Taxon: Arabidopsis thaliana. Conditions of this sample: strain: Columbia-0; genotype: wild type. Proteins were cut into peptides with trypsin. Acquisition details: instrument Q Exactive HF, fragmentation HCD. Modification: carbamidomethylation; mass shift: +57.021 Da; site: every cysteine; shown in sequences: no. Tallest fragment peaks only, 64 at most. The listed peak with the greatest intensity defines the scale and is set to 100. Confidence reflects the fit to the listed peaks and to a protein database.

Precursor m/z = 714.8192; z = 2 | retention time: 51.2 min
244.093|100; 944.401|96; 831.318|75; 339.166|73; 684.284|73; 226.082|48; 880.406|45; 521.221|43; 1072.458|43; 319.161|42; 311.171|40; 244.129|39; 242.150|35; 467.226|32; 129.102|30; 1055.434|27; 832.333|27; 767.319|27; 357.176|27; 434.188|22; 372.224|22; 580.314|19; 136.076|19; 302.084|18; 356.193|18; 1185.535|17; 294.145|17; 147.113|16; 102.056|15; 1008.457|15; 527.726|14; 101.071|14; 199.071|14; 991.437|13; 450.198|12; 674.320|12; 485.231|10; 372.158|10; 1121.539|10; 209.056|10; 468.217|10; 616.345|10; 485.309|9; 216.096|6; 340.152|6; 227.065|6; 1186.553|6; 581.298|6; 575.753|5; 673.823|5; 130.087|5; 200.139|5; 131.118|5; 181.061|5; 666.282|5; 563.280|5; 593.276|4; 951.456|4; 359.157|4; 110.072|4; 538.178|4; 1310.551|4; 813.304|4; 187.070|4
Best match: ENLQLM(+15.99)YSDGDK
Chance of being right: 0.99
Next best: n/a
Formula: C59H93N15O24S
Share of listed intensity explained: 79%
Bonds covered: 9 of 11
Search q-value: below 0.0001
Peak annotations:
244.093|100 = b2; 944.401|96 = y8; 831.318|75 = y7; 339.166|73 = b3-H2O; 684.284|73 = y6; 226.082|48 = b2-H2O; 880.406|45 = y8-CH4SO; 521.221|43 = y5; 1072.458|43 = y9; 319.161|42 = y3; 311.171|40 = none; 244.129|39 = y2-H2O; 242.150|35 = internal-LQ; 467.226|32 = b4-H2O; 129.102|30 = y1-H2O; 1055.434|27 = y9-NH3; 832.333|27 = none; 767.319|27 = y7-CH4SO; 357.176|27 = b3; 434.188|22 = y4; 372.224|22 = none; 580.314|19 = b5-H2O; 136.076|19 = imm(Y); 302.084|18 = none; 356.193|18 = internal-NLQ; 1185.535|17 = y10; 294.145|17 = none; 147.113|16 = y1; 102.056|15 = a1; 1008.457|15 = y9-CH4SO; 527.726|14 = y9-H2O++; 101.071|14 = imm(Q); 199.071|14 = none; 991.437|13 = none; 450.198|12 = none; 674.320|12 = none; 485.231|10 = b4; 372.158|10 = none; 1121.539|10 = y10-CH4SO; 209.056|10 = none; 468.217|10 = none; 616.345|10 = none; 485.309|9 = none; 216.096|6 = a2; 340.152|6 = b3-NH3; 227.065|6 = b2-NH3; 1186.553|6 = none; 581.298|6 = b5-NH3; 575.753|5 = none; 673.823|5 = none; 130.087|5 = y1-NH3; 200.139|5 = none; 131.118|5 = none; 181.061|5 = none; 666.282|5 = none; 563.280|5 = none; 593.276|4 = y10++; 951.456|4 = none; 359.157|4 = none; 110.072|4 = none; 538.178|4 = none; 1310.551|4 = none; 813.304|4 = y7-H2O; 187.070|4 = none